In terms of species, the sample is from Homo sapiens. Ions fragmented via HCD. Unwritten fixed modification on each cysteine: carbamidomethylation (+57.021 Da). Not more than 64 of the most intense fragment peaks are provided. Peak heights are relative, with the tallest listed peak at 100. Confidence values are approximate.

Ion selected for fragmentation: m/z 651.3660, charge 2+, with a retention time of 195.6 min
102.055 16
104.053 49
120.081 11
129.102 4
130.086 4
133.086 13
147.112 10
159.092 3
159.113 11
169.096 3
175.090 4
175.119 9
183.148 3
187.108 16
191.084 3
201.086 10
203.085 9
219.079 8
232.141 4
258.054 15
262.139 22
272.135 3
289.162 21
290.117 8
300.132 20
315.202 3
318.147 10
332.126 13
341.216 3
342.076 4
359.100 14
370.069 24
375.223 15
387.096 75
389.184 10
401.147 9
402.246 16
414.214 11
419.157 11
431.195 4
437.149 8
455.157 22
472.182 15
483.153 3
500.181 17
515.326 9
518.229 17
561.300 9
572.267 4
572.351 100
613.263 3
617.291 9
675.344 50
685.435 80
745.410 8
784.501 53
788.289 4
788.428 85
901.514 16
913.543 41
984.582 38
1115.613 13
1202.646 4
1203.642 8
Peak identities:
175.119 y1 +R
232.141 y2 +G
289.162 y3 +G
402.246 y4 +L
515.326 y5 +L
572.351 y6 +G
685.435 y7 +I
784.501 y8 +V
913.543 y9 +E
984.582 y10 +A
1115.613 y11 +M
1202.646 y12 +S
187.108 b2 +VS
318.147 b3 +M
389.184 b4 +A
518.229 b5 +E
617.291 b6 +V
272.135 y3-17
169.096 b2-18
159.113 a2
175.090 int. MA-28
191.084 int. SM-28
201.086 int. AE
203.085 int. MA
219.079 int. SM
290.117 int. SMA
332.126 int. MAE
341.216 int. GLLG
419.157 int. SMAE
431.195 int. MAEV
102.055 immonium E
104.053 immonium M
Suggested sequence: VSMAEVIGLLGGR
Probability: 0.99
Other possibilities: nothing close
PTMs: none
Elemental formula: C56H100N16O17S
Precursor error: +0.1 ppm
Explained intensity: 54%
Precursor neutral mass: 1300.717 Da
Stretches of unproven order: none